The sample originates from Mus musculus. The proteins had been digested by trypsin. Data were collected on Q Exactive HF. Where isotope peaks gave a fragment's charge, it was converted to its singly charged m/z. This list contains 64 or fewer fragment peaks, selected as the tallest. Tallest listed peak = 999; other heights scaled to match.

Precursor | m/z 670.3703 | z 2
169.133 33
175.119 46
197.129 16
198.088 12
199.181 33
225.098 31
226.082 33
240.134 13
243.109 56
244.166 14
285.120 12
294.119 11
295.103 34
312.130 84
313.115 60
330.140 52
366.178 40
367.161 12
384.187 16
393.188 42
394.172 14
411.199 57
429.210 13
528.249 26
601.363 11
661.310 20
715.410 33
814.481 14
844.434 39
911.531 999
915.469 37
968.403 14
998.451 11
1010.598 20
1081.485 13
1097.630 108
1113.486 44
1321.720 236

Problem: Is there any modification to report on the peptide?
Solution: Negative.

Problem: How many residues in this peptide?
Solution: Number of residues: 12.

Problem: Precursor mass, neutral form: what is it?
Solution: 1338.726 Da, i.e. (m/z − 1.00728) × 2.

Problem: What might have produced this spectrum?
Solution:
1) QNSVPVNEVVVR (very high)

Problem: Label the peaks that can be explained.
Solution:
175.119  y1
601.363  y5
715.410  y6
814.481  y7
911.531  y8
1010.598  y9
1097.630  y10
243.109  b2
330.140  b3
429.210  b4
225.098  b2-H2O
226.082  b2-NH3
312.130  b3-H2O
313.115  b3-NH3
411.199  b4-H2O
169.133  int(VP-CO)
197.129  int(VP)